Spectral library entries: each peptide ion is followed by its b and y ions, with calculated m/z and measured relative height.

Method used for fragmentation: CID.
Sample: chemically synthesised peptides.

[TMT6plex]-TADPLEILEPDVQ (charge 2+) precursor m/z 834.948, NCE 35
246.145 10 y2
458.225 619 y4
517.282 20 b3
587.267 100 y5
700.351 70 y6
727.419 20 b5
813.435 90 y7
856.461 90 b6
942.478 10 y8
969.545 110 b7
1082.630 170 b8
1211.672 999 b9
1522.820 40 b12

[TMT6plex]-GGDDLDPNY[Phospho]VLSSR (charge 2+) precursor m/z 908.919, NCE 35
287.192 10 b1
344.213 10 b2
349.183 20 y3
459.240 150 b3
462.267 20 y4
508.234 50 y8++
561.336 30 y5
574.267 240 b4
622.290 10 y10++
687.351 80 b5
737.317 20 y12++
765.827 20 y13++
802.378 999 b6
804.365 50 y6
899.431 290 b7
918.408 30 y7
1013.474 40 b8
1015.461 989 y8
1130.488 80 y9
1243.572 140 y10
1256.503 30 b9
1355.572 20 b10
1358.599 100 y11
1468.656 20 b11
1473.626 10 y12
1642.720 20 b13

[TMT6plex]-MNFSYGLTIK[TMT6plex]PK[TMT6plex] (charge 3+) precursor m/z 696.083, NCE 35
361.211 50 b1
376.276 150 y1
415.797 90 y3++
472.339 140 y4++
473.328 719 y2
475.254 100 b2
522.863 150 y5++
579.405 40 y6++
607.915 140 y7++
622.322 100 b3
689.447 120 y8++
709.354 70 b4
732.963 120 y9++
806.497 160 y10++
807.460 999 b10++
830.586 180 y3
855.986 40 b11++
863.519 240 y11++
872.417 90 b5
929.439 310 b6
943.670 90 y4
1042.523 130 b7
1044.718 80 y5
1143.571 70 b8
1214.824 40 y7
1256.655 40 b9

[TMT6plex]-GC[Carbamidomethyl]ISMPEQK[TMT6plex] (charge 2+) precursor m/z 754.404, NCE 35
287.192 40 b1
376.276 130 y1
447.222 220 b2
504.334 300 y2
560.306 220 b3
633.377 30 y3
647.338 549 b4
730.430 999 y4
778.379 500 b5
861.470 180 y5
875.432 10 b6
948.502 400 y6
1004.474 250 b7
1061.586 110 y7
1132.533 120 b8
1221.617 50 y8

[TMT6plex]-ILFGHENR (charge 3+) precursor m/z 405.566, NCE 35
175.119 58 y1
278.135 711 y4++
289.162 480 y2
306.646 250 y5++
343.254 192 b1
380.180 135 y6++
399.247 999 b5++
418.204 692 y3
436.722 58 y7++
456.338 577 b2
463.768 423 b6++
520.790 96 b7++
555.263 307 y4
603.407 211 b3
612.285 250 y5
660.428 711 b4
759.353 38 y6

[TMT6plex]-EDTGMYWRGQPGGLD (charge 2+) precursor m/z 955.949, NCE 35
359.213 172 b1
458.225 281 y5
474.240 640 b2
575.287 78 b3
586.283 16 y6
632.309 140 b4
634.800 140 b8++
640.298 16 y11++
643.305 16 y7
663.311 31 b9++
668.809 31 y12++
719.333 47 y13++
727.340 531 b10++
763.349 281 b5
775.867 94 b11++
776.846 47 y14++
799.406 125 y8
804.377 156 b12++
832.888 656 b13++
889.430 999 b14++
926.413 343 b6
985.485 140 y9
1112.492 78 b7
1148.548 156 y10
1268.593 94 b8
1279.589 125 y11
1325.615 62 b9
1336.610 187 y12
1437.658 749 y13
1453.673 250 b10
1552.685 172 y14
1664.769 16 b13

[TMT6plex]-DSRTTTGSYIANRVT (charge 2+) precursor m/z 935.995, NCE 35
345.197 30 b1
560.315 10 y5
656.341 160 b10++
691.859 20 b11++
748.881 30 b12++
763.900 999 y14++
826.931 140 b13++
836.462 20 y7
876.466 170 b14++
891.473 10 b6
980.516 10 y9
1081.564 10 y10
1182.611 20 y11
1283.659 40 y12
1382.711 10 b11
1526.792 30 y14

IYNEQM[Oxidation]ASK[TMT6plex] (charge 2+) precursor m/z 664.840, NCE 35
277.155 70 b2
341.194 20 y4++
376.276 589 y1
391.198 130 b3
405.223 190 y5++
463.308 999 y2
469.744 50 y6++
520.240 210 b4
526.766 799 y7++
534.345 839 y3
608.297 430 y8++
648.299 939 b5
681.380 529 y4
795.334 190 b6
809.439 440 y5
866.371 250 b7
938.481 200 y6
953.403 110 b8
1052.524 100 y7

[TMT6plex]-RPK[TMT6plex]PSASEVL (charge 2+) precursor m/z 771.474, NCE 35
386.271 60 b1
512.837 10 b5++
548.356 40 b6++
591.872 80 b7++
656.393 999 b8++
702.367 20 y7
705.927 410 b9++
840.582 30 b3
1156.677 110 y9
1311.779 20 b8

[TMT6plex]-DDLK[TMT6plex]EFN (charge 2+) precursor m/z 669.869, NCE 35
280.129 10 y2
345.197 200 b1
460.224 819 b2
465.787 300 b4++
497.774 40 y6++
530.308 889 b5++
573.308 140 b3
603.842 999 b6++
766.430 120 y4
879.514 579 y5
930.566 30 b4
994.541 200 y6
1059.609 30 b5